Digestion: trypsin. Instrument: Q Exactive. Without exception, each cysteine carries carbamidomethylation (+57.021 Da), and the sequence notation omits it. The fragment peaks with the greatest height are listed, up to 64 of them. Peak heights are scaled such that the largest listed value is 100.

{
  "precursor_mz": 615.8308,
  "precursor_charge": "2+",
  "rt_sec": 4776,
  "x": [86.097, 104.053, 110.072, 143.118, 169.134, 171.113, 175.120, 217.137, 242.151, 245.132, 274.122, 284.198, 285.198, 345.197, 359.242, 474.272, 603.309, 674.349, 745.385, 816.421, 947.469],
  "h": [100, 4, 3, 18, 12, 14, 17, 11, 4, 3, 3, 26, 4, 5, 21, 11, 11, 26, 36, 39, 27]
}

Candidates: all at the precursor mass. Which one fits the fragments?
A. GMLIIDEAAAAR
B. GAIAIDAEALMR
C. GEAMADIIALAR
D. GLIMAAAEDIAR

Best fit: D

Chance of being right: 99%
Ions assigned: 175.120 -> y1, 359.242 -> y3, 474.272 -> y4, 603.309 -> y5, 674.349 -> y6, 745.385 -> y7, 816.421 -> y8, 947.469 -> y9, 171.113 -> b2, 284.198 -> b3, 143.118 -> a2, 217.137 -> int IM-CO, 245.132 -> int IM, 274.122 -> int MAA, 86.097 -> L/I immonium, 104.053 -> M immonium